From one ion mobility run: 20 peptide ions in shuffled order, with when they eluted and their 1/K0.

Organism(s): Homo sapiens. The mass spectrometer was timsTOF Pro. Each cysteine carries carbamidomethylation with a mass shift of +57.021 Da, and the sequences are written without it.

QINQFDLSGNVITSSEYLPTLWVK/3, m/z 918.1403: 102.2 min, 1/K0 1.044
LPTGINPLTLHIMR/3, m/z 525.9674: 72.3 min, 1/K0 0.842
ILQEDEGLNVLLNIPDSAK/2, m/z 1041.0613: 89.4 min, 1/K0 1.202
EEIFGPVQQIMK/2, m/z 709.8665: 72.8 min, 1/K0 1.008
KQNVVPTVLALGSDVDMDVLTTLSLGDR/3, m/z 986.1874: 106.4 min, 1/K0 1.047
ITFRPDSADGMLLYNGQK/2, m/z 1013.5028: 62.8 min, 1/K0 1.206
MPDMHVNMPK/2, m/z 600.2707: 42.4 min, 1/K0 0.927
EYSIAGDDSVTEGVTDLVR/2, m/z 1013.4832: 74.6 min, 1/K0 1.174
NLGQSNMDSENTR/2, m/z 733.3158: 23.2 min, 1/K0 0.982
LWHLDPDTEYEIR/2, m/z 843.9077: 62.8 min, 1/K0 1.104
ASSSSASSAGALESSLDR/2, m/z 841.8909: 41.4 min, 1/K0 1.066
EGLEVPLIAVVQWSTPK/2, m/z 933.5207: 103.0 min, 1/K0 1.137
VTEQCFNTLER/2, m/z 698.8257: 39.2 min, 1/K0 0.970
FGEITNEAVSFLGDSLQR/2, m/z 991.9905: 88.8 min, 1/K0 1.170
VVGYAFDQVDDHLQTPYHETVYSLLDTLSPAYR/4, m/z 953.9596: 96.2 min, 1/K0 0.995
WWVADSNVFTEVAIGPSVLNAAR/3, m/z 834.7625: 103.6 min, 1/K0 1.083
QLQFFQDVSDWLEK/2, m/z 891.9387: 101.1 min, 1/K0 1.118
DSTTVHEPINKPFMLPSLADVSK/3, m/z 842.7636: 71.2 min, 1/K0 1.012
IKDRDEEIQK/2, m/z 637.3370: 3.9 min, 1/K0 0.938
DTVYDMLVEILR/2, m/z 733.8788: 111.0 min, 1/K0 1.045